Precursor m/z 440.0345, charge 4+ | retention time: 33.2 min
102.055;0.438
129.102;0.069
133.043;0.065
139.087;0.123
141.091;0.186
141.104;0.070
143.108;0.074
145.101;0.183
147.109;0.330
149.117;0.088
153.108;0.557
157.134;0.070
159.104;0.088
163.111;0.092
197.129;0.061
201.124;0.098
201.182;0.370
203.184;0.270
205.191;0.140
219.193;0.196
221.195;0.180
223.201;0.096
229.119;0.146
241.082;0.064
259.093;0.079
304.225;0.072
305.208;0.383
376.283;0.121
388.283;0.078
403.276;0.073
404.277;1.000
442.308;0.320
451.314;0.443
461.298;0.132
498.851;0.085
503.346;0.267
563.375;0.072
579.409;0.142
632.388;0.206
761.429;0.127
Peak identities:
| m/z | ion |
|---|---|
| 451.314 | y1 +K[iTRAQ8plex] |
| 442.308 | y2++ +K[iTRAQ8plex] |
| 498.851 | y3++ +I |
| 563.375 | y4++ +E |
| 404.277 | b1 +[iTRAQ8plex]-V |
| 503.346 | b2 +V |
| 632.388 | b3 +E |
| 761.429 | b4 +E |
| 376.283 | a1 |
| 102.055 | imm(E) |
| 305.208 | whole tag |
Proposed peptides:
- [iTRAQ8plex]-VVEEIK[iTRAQ8plex]K[iTRAQ8plex] (99%)
Formula: C59[13C]21H141N18[15N]3O21 | Theoretical neutral mass: 1756.1226 Da | Mass error: -7.8 ppm | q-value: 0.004 | Observed mass: 1756.109 Da | Residues the ladder does not order: none

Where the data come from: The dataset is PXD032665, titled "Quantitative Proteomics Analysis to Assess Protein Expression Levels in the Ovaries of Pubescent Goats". The biological material was derived from Capra hircus. Sample details: strain: Anhui white goat; material: ovary; itraq mix: prepubertal and pubertal ovaries. Digestion was done with trypsin. Measurements were performed with Q Exactive HF as the instrument.